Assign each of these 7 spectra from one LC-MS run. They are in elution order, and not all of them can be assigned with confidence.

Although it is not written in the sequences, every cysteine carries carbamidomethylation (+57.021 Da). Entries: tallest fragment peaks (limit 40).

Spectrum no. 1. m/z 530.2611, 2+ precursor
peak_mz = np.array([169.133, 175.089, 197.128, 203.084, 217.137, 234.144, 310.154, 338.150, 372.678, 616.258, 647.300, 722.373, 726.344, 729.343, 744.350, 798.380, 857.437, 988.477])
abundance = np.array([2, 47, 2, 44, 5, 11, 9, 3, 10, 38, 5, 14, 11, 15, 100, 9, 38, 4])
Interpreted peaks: int. PV-CO 169.133, a(2) 175.089, int. PV 197.128, b(2) 203.084, y(2) 234.144, y(6)²⁺ 372.678, y(5) 647.300, y(6)-H2O 726.344, y(6) 744.350, y(7) 857.437, y(8) 988.477
Possible identities: {"AMLPVYESK with a sodium ion in place of a proton (+21.982 Da) (unlocalised)": "90%"}

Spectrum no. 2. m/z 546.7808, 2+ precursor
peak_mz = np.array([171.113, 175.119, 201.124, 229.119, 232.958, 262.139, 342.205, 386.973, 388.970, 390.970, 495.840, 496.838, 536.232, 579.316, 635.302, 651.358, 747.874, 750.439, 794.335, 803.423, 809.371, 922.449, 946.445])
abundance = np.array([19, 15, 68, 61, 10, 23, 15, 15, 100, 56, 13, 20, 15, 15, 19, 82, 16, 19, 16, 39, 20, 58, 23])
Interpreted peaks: b(2) 171.113, y(2) 262.139, b(5) 536.232, b(6) 635.302, y(7) 809.371, y(8) 922.449, b(9) 946.445
Possible identities: {"GLIDDVPVDK with a sodium ion in place of a proton (+21.982 Da); the site is not settled": "90%"}

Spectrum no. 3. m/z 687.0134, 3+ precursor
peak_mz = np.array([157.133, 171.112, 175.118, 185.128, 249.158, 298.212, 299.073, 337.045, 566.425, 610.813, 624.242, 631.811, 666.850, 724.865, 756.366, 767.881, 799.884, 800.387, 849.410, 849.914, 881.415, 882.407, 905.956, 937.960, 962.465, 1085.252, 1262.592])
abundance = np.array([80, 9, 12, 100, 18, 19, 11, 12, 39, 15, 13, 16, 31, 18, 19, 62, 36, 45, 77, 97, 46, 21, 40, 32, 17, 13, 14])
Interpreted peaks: none
Possible identities: unassigned

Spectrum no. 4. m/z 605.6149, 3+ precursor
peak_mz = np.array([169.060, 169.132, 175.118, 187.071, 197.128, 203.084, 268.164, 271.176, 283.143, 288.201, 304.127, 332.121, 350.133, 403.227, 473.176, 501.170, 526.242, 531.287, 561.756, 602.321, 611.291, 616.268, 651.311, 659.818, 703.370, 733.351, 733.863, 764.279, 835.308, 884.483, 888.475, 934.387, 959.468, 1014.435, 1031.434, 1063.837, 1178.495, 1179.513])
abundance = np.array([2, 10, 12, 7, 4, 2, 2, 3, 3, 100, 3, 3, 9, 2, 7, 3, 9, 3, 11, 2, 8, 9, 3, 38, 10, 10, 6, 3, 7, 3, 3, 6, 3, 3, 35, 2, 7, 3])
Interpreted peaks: b(2)-H2O 169.060, int. PV-CO 169.132, y(1) 175.118, b(2) 187.071, int. PV 197.128, int. PVA 268.164, y(2)-NH3 271.176, y(2) 288.201, b(3)-H2O 332.121, b(3) 350.133, y(3) 403.227, y(9)²⁺ 526.242, y(4) 531.287, y(10)²⁺ 561.756, y(5) 602.321, y(11)²⁺ 611.291, int. PVAPND(na) 616.268, y(12)-NH3²⁺ 651.311, y(12)²⁺ 659.818, y(6) 703.370, y(13)²⁺ 733.351
Possible identities: {"EGYFPVAPNDTAQDIR + a sodium ion in place of a proton (+21.982 Da) (site open)": "90%"}

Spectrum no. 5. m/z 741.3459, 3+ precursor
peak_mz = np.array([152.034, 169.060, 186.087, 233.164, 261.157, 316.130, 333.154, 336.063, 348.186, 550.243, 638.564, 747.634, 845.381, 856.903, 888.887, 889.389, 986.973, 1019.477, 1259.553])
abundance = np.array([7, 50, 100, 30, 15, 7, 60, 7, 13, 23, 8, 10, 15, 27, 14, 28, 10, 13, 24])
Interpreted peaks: b(2)-NH3 169.060, b(2) 186.087, y(2) 261.157, b(3)-NH3 316.130, b(3) 333.154, y(3) 348.186, y(5) 550.243, y(16)²⁺ 845.381, y(12) 1259.553
Possible identities: {"GQFISTSEIDALAAM(ox)VSDSNK with a sodium ion in place of a proton (+21.982 Da) (unlocalised)": "40%"}

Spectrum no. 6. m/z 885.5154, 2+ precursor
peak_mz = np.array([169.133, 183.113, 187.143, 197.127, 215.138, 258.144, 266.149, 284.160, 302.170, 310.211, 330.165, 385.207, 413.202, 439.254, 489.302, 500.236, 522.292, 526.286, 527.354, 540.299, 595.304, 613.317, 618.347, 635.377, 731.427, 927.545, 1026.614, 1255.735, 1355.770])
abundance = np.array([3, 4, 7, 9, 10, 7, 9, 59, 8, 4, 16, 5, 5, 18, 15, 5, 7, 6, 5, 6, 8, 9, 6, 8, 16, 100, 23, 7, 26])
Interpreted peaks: none
Possible identities: unidentified

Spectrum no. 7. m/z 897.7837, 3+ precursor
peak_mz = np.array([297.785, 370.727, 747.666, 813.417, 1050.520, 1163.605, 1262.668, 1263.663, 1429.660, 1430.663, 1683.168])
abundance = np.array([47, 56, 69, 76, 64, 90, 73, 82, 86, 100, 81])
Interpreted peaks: y(7) 813.417, b(10) 1050.520, b(11) 1163.605, b(12) 1262.668, b(12) isotope 1263.663, y(13) 1429.660, y(13) isotope 1430.663
Possible identities: {"GGIDFQPITVLVPGGEEFPFTFSSK plus a sodium ion in place of a proton (+21.982 Da), site not determined": "40%"}

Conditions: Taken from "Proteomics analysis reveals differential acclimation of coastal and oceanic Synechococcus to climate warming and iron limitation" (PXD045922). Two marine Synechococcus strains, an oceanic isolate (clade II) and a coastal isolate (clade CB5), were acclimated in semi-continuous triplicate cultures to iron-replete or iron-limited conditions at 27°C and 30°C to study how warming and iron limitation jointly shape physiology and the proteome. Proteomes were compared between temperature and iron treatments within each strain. Sample details: organism: Synechococcus sp; material: cells; medium: Aquil synthetic seawater. Digestion of the proteins employed trypsin. Measured on Q Exactive.